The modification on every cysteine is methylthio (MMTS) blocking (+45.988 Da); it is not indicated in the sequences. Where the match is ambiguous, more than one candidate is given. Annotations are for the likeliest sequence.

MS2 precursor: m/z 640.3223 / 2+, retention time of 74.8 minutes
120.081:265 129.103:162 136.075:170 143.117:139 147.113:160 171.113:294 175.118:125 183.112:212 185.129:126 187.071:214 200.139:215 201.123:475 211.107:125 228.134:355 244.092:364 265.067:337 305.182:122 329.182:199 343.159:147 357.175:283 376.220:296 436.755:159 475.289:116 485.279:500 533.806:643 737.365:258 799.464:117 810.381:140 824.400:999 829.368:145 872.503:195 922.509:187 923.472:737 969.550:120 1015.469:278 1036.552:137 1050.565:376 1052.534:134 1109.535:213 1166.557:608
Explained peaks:
129.10: y1-H2O
143.12: a2
147.11: y1
171.11: b2
187.07: internal GE
200.14: a3
228.13: b3
244.09: internal GGE
305.18: y3
329.18: a4
343.16: internal GGEV
357.18: b4
376.22: y4
475.29: y5
737.37: y7
824.40: y8
923.47: y9
1109.54: y11
1166.56: y12
Top hit: LGGEVSCLVAGTK, probability 99%
Precursor mass error: -0.9 ppm
Explained intensity: 54%
Bond coverage: 10 of 12
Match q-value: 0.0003
Protein: Electron transfer flavoprotein subunit alpha, mitochondrial (Etfa, P13803)
Position in protein: 47-59
Protein's organism: Rattus norvegicus
Precursor neutral mass: 1278.630 Da

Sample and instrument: The sample originates from Rattus norvegicus. The sample: strain: BXH6 recombinant inbred; material: liver; genotype: wild type. Peptides were produced with trypsin as the protease. For these measurements the instrument was Orbitrap Exploris 480 and fragmentation was done by HCD.